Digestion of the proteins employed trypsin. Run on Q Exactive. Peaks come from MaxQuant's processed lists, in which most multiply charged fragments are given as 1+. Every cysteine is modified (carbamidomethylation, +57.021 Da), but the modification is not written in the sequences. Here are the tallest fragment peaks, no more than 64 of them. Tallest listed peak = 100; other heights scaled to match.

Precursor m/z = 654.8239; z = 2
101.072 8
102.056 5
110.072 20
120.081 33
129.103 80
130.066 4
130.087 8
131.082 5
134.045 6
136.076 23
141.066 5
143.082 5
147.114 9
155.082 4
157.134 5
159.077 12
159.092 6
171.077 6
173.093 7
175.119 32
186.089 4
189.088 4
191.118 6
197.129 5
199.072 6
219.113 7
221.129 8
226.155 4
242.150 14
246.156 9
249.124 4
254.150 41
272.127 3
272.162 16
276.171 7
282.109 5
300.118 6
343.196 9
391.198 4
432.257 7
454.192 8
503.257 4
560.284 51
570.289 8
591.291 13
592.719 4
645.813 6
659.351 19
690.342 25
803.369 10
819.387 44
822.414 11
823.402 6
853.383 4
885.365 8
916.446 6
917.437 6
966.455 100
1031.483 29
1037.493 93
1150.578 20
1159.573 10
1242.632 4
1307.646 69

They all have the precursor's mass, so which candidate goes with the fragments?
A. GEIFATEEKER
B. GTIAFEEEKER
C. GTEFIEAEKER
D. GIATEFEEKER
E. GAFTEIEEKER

Choice B, GTIAFEEEKER.

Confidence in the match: almost certain
Matched peaks:
* 102.056 = imm E
* 120.081 = imm F
* 131.082 = a(2)
* 141.066 = b(2)-18
* 159.077 = b(2)
* 175.119 = y(1)
* 191.118 = int(AF-28)
* 219.113 = int(AF)
* 254.150 = b(3)-18
* 272.162 = b(3)
* 343.196 = b(4)
* 432.257 = y(3)
* 690.342 = y(5)
* 819.387 = y(6)
* 966.455 = y(7)
* 1037.493 = y(8)
* 1150.578 = y(9)